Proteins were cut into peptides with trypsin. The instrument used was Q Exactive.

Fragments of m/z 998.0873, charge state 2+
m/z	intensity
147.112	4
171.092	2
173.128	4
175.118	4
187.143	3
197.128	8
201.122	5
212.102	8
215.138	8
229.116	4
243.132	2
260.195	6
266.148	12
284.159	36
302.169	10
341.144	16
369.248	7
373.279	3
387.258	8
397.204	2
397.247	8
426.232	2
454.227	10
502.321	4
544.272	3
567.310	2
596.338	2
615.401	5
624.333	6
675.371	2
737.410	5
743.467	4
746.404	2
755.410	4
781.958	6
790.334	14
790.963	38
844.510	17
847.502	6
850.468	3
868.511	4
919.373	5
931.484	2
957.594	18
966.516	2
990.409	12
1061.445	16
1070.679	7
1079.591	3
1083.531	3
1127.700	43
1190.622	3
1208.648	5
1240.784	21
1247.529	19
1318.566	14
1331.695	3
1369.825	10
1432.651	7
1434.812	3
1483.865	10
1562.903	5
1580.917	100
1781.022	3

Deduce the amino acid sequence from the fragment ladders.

The precursor at m/z 998.0873, charge 2+, has a neutral mass of 1994.160 Da.

y series | from C-terminus | start H2O + H+ (19.018):
y1 147.112: +128.094 = K
y2 260.195: +113.083 = L/I
y3 373.279: +113.084 = L/I
y4 502.321: +129.042 = E
y5 615.401: +113.080 = L/I
y6 743.467: +128.066 = Q
y7 844.510: +101.043 = T
y8 957.594: +113.084 = L/I
y9 1070.679: +113.085 = L/I
y10 1127.700: +57.021 = G
y11 1240.784: +113.084 = L/I
y12 1369.825: +129.041 = E
y13 1483.865: +114.040 = N
y14 1580.917: +97.052 = P
y16 1781.022: +200.105 = a gap that may be L/I + S, or T + V (this step gives no order)
Delta mass, final y ion to intact peptide (MH+): 214.15 = a gap that may be L/I + T (this step gives no order)

Start at 1.007 (a proton) and follow the b series from the N-terminus:
b2 215.138: +214.131 = a gap that may be L/I + T (this step gives no order)
b3 302.169: +87.031 = S

From b 302.169, y 1580.917 and the neutral mass: 113.09 = L/I

Result: <gap 214.131>SLPNELGLLTQLELLK, incomplete where a mass is shown. Mass does not tell L from I, so L stands for either.

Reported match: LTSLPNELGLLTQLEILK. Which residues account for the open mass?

214.131: LT, 214.132 by calculation
The whole peptide comes to 1994.166 Da, against 1994.160 measured.

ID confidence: 99%
Peaks accounted for: 147.112 is y(1)+, 173.128 is int. SL-CO, 187.143 is a(2)+, 197.128 is b(2)-H2O+, 201.122 is int. SL, 212.102 is int. PN, 215.138 is b(2)+, 243.132 is int. EL, 260.195 is y(2)+, 284.159 is b(3)-H2O+, 302.169 is b(3)+, 341.144 is int. PNE, 373.279 is y(3)+, 397.247 is b(4)-H2O+, 454.227 is int. LPNE, 502.321 is y(4)+, 615.401 is y(5)+, 624.333 is int. PNELGL, 743.467 is y(6)+, 781.958 is y(14)-H2O++, 790.963 is y(14)++, 844.510 is y(7)+, 847.502 is y(15)++, 850.468 is b(8)-H2O+, 957.594 is y(8)+, 1070.679 is y(9)+, 1127.700 is y(10)+, 1240.784 is y(11)+, 1369.825 is y(12)+, 1483.865 is y(13)+, 1562.903 is y(14)-H2O+, 1580.917 is y(14)+, 1781.022 is y(16)+